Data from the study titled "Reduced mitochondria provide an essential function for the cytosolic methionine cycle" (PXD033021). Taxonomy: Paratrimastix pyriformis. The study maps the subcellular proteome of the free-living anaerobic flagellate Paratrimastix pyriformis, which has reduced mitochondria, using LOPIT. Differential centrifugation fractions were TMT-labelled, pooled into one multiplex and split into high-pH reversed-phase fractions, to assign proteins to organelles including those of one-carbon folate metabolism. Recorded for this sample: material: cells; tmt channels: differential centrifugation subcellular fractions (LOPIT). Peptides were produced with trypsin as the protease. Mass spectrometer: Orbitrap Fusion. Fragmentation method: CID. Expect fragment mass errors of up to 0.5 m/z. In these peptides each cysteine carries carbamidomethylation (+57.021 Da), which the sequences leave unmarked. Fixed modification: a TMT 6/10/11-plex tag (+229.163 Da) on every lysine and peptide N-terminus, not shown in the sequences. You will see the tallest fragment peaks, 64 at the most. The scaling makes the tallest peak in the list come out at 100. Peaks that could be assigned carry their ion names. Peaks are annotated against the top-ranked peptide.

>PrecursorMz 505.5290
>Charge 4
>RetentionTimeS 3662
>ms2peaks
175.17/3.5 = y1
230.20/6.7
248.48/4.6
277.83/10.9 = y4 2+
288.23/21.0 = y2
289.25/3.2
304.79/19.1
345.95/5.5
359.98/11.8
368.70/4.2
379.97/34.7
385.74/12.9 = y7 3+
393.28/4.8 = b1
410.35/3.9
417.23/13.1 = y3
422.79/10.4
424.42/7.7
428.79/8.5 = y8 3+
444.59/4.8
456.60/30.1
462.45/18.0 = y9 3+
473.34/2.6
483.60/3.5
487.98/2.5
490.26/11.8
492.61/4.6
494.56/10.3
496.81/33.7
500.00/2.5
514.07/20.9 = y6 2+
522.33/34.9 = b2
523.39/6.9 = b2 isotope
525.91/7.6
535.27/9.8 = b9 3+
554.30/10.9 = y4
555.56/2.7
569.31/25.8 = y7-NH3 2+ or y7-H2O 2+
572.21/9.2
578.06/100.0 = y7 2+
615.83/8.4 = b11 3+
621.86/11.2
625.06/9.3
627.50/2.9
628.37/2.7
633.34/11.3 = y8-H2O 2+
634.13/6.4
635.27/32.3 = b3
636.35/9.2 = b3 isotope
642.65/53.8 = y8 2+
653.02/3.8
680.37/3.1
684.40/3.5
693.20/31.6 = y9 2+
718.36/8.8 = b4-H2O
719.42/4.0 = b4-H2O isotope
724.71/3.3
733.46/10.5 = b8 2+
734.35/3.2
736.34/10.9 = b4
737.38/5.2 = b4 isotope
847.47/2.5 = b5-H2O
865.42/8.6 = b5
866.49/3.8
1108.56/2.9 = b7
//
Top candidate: YELTEQDKHEIR
Reliability: 99%
PTMs: only the fixed ones; Formula: C83[13C]8H145N21[15N]2O28; Monoisotopic mass: 2018.0838 Da; Mass error: +1.5 ppm; Bond coverage: 11 of 11; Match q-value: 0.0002; Protein: Cell division control protein 31 (PAPYR_12409, A0ABQ8U476); Taxon: Paratrimastix pyriformis; Measured neutral mass: 2018.087 Da; Residues the ladder does not order: none